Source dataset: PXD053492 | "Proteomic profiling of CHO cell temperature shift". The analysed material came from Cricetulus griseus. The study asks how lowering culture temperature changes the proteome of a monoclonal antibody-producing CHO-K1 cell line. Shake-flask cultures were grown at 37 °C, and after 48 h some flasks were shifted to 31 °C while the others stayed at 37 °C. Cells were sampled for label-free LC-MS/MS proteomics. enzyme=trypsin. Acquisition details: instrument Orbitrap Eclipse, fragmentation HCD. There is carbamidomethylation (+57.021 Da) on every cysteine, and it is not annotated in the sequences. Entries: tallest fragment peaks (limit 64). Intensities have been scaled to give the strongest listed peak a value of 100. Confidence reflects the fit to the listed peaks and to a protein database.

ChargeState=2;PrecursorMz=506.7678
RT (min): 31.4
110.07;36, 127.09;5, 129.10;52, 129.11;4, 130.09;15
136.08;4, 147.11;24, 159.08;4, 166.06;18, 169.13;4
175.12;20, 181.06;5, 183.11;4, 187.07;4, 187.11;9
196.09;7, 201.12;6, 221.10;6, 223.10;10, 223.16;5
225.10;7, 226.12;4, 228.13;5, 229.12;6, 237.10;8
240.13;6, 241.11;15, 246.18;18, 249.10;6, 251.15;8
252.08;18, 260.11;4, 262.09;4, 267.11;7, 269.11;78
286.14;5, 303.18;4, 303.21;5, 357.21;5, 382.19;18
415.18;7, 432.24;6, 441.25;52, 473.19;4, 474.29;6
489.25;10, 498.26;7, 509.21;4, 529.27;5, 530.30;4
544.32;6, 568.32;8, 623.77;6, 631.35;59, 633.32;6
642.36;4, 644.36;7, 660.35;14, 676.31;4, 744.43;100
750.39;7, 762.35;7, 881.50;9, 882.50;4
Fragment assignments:
m/z 175.12: y1 +R
m/z 303.18: y2 +Q
m/z 544.32: y4 +QI
m/z 631.35: y5 +S
m/z 744.43: y6 +L
m/z 441.25: y7 2+ +H
m/z 269.11: b2 +MH
m/z 382.19: b3 +L
m/z 432.24: y7-H2O 2+
m/z 241.11: a2
m/z 498.26: prec-NH3 2+
m/z 183.11: internal LS-H2O
m/z 201.12: internal LS
m/z 223.16: internal HL-CO
m/z 251.15: internal HL
m/z 110.07: H immonium
m/z 129.11: R immonium
Sequence: MHLSQIQR (0.99)
Precursor mass error: -7.2 ppm
Bond coverage: 6 of 7
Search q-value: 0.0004
Residues whose order the peaks leave open: Q5-I6